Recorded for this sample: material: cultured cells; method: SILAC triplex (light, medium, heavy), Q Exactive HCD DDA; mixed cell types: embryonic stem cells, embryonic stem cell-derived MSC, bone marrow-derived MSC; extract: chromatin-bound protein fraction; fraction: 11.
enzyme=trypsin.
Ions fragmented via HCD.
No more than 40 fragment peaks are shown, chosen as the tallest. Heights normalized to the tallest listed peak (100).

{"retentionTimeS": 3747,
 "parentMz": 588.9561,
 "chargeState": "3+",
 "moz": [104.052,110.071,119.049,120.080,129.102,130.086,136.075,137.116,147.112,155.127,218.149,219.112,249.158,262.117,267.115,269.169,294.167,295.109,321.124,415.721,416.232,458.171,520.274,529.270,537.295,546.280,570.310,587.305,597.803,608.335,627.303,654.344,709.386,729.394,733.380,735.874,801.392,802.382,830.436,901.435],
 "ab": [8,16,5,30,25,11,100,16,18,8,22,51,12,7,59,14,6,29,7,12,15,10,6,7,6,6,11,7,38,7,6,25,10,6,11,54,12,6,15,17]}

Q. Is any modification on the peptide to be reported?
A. No.

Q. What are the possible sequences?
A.
1) YMYIHRPPTQMEAK [99%]

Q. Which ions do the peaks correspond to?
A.
* 104.052 = M immonium
* 110.071 = H immonium
* 129.102 = y1-H2O
* 130.086 = y1-NH3
* 136.075 = Y immonium
* 147.112 = y1
* 218.149 = y2
* 267.115 = a2
* 294.167 = internal HR
* 295.109 = b2
* 458.171 = b3
* 529.270 = y9++
* 570.310 = internal YIHR
* 597.803 = y10++
* 654.344 = y11++
* 735.874 = y12++
* 801.392 = y13++
* 901.435 = y8

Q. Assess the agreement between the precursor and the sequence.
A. Calculation gives m/z 588.9569, hence an error of -1.3 ppm.

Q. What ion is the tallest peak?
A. The ion Y immonium accounts for m/z 136.075: the immonium ion of tyrosine.